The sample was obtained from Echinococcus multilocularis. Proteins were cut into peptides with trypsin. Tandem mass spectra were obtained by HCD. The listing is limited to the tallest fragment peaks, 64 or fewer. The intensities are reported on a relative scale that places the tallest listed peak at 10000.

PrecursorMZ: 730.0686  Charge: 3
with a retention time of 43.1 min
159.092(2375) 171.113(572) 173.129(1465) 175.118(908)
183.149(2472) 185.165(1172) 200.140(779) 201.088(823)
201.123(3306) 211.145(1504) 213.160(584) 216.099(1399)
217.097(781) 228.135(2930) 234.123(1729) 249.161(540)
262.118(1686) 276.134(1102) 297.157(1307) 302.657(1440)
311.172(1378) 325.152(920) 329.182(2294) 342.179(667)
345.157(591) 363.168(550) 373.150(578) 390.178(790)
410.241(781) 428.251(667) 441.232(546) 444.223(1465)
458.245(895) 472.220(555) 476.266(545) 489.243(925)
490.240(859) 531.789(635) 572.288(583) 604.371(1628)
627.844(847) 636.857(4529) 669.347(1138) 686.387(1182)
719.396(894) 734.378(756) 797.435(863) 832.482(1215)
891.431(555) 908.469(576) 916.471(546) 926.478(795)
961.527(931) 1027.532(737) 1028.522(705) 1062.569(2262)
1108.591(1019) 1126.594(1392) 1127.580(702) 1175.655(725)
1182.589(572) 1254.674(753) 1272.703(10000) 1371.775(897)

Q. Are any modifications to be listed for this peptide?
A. None.

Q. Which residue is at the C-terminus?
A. Lysine, i.e. K.

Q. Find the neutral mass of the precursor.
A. Multiplying (m/z − 1.00728) by 3 gives a neutral mass of 2187.184 Da.

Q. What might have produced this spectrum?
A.
1. GGINFQSLVPLTELDKETVK, 0.99

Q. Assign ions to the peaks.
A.
171.113	int GI
173.129	int SL-CO
183.149	int PL-CO
185.165	int LV-CO
200.140	a3
201.123	int SL
211.145	int PL
213.160	int LV
216.099	int QS
228.135	b3
234.123	int NF-CO
262.118	int NF
276.134	int FQ
311.172	int QSL-H2O
325.152	b4-NH3
329.182	int QSL
342.179	b4
345.157	int FQS-H2O
363.168	int FQS
390.178	int NFQ
428.251	int QSLV
441.232	int PLTE
472.220	b5-NH3
476.266	y4
489.243	b5
531.789	y9 2+
604.371	y5
627.844	y11-H2O 2+
636.857	y11 2+
669.347	int PLTELD
686.387	y12 2+
719.396	y6
832.482	y7
961.527	y8
1062.569	y9
1175.655	y10
1254.674	y11-H2O
1272.703	y11
1371.775	y12

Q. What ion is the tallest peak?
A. Peak m/z 1272.703 -> y11: the last 11 residues (PLTELDKETVK), charge 1+.

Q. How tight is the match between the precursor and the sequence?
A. +2.4 ppm, based on a calculated m/z of 730.0668.